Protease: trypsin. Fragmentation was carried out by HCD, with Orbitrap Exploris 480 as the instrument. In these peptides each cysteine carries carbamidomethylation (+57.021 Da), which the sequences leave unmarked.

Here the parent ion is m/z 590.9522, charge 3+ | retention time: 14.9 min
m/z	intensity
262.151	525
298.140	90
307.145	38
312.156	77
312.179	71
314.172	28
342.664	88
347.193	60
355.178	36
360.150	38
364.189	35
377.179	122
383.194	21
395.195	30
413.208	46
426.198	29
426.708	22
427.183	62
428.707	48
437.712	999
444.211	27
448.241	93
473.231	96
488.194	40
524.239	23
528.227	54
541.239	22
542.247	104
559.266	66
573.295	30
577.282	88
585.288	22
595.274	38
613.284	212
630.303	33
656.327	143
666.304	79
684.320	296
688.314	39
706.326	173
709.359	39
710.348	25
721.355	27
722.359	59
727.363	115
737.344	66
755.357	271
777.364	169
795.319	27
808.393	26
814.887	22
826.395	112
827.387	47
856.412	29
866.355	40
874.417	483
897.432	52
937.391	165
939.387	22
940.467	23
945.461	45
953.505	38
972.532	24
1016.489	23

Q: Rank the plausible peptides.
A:
- AAPVDTEAAAPAEETKAE	99%

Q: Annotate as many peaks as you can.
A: y3 at 347.19, y4 at 448.24, y5 at 577.28, y6 at 706.33, y7 at 777.36, y8 at 874.42, y8(2+) at 437.71, y9 at 945.46, y9(2+) at 473.23, y10 at 1016.49, y16(2+) at 814.89, b7 at 684.32, b8 at 755.36, b9 at 826.40, b10 at 897.43, y6-18 at 688.31, y8-18 at 856.41, y8-18(2+) at 428.71, b7-18 at 666.30, b8-18 at 737.34, a7 at 656.33, a8 at 727.36, int(PAE) at 298.14, int(PVD) at 312.16, int(APVD) at 383.19, int(PAEE) at 427.18, int(PAEET) at 528.23, int(PVDTE) at 542.25, int(PVDTEA) at 613.28

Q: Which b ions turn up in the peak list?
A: b7, b8, b9 and b10.

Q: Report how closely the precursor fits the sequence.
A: Theoretical m/z = 590.9513, thus error = +1.6 ppm.